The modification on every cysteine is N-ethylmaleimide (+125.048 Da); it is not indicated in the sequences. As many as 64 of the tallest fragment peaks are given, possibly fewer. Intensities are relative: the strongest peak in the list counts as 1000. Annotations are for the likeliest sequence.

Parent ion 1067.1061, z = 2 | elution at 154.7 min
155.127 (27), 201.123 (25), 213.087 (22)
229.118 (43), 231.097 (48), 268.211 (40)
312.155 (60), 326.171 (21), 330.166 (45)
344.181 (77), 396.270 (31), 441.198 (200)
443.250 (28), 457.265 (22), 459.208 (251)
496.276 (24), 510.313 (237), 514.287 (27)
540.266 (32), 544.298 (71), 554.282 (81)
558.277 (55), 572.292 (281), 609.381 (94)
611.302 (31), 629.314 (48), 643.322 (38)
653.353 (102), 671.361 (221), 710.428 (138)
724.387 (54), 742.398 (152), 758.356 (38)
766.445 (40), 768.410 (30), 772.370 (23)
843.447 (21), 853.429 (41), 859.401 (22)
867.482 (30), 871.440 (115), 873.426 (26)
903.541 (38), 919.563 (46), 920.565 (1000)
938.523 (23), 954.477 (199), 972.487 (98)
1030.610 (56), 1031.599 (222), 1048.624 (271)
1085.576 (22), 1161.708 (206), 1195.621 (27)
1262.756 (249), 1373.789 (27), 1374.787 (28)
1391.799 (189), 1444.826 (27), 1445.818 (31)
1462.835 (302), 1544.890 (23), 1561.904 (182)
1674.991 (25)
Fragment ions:
155.13 → y1 +K(+8)
268.21 → y2 +I
396.27 → y3 +Q
510.31 → y4 +N
609.38 → y5 +V
710.43 → y6 +T
920.57 → y8 +PL
1048.62 → y9 +Q
1161.71 → y10 +L
1262.76 → y11 +T
1391.80 → y12 +E
1462.84 → y13 +A
1561.90 → y14 +V
1674.99 → y15 +I
229.12 → b2 +DL
330.17 → b3 +T
459.21 → b4 +E
572.29 → b5 +I
671.36 → b6 +V
742.40 → b7 +A
871.44 → b8 +E
972.49 → b9 +T
1085.58 → b10 +L
903.54 → y8-NH3
1030.61 → y9-H2O
1031.60 → y9-NH3
1373.79 → y12-H2O
1444.83 → y13-H2O
1445.82 → y13-NH3
1544.89 → y14-NH3
312.16 → b3-H2O
441.20 → b4-H2O
554.28 → b5-H2O
653.35 → b6-H2O
724.39 → b7-H2O
853.43 → b8-H2O
954.48 → b9-H2O
1195.62 → b11-H2O
201.12 → a2
544.30 → a5
843.45 → a8
213.09 → int(TE-H2O)
231.10 → int(TE)
326.17 → int(LTE-H2O)
344.18 → int(LTE)
443.25 → int(TEIV)
457.27 → int(LTEI)
1374.79 → y12-H2O M+1
Top hit: DLTEIVAETLQPLTVNQIK(+8) - 0.99
Mods: a heavy SILAC label on K19
Molecular formula: C88[13C]6H161N21[15N]2O32
Precursor mass error: +7.3 ppm
Share of listed intensity explained: 92%
Backbone bonds with an ion: 16 of 18
Taxon: Drosophila melanogaster

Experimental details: The sample was taken from Drosophila melanogaster. Sample conditions: strain: S2R+; material: cells; silac mix: Hakai knockdown (heavy) vs lacZ control knockdown (light), forward. Enzyme: trypsin. Data were collected with HCD fragmentation on Q Exactive Plus.